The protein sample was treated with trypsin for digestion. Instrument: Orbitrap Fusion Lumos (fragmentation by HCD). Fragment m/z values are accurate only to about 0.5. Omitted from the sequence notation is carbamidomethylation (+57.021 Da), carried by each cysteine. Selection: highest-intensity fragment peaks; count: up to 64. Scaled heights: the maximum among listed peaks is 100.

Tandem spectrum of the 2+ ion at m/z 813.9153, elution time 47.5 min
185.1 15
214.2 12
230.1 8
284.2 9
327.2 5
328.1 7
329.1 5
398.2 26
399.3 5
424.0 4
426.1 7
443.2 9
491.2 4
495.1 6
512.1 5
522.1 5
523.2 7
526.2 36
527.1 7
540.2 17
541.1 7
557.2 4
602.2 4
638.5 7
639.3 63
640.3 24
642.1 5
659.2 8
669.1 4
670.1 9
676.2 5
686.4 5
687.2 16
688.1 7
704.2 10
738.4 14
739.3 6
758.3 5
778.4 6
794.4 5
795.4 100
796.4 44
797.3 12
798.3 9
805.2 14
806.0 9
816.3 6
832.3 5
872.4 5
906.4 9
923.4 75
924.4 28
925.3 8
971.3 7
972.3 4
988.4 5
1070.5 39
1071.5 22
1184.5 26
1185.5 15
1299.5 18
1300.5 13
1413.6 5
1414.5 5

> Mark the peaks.
ion	m/z
y1	185.1
b3	214.2
y2	284.2
b4	328.1
y3	398.2
y3 13C	399.3
b5-17	426.1
b5	443.2
y4	526.2
y4 13C	527.1
b6-17	540.2
b6-17 13C	541.1
b6	557.2
y5	639.3
y5 13C	640.3
a7	676.2
b7-18	686.4
b7-17	687.2
b7-17 13C	688.1
b7	704.2
y6	738.4
y6 13C	739.3
y7-17	778.4
y7	795.4
y7 13C	796.4
b8	832.3
b9-17	872.4
y8-17	906.4
y8	923.4
y8 13C	924.4
b10-17	971.3
b10-17 13C	972.3
b10	988.4
y9	1070.5
y9 13C	1071.5
y10	1184.5
y10 13C	1185.5
y11	1299.5
y11 13C	1300.5
y12	1413.6

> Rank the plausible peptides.
  GGVNDNFQGVLQNVR[Label:13C(6)15N(4)], probability 99%

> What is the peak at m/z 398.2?
The ion y3 accounts for m/z 398.2: the last 3 residues (NVR), charge 1+.

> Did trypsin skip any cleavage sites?
Missed sites: 0.

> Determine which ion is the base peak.
Peak at m/z 795.4, assigned y7: the last 7 residues (GVLQNVR), charge 1+.

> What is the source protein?
Thrombospondin-1 (THBS1, A0A8D1EM25), residues 322 to 336; number of other genes with the same peptide: 2.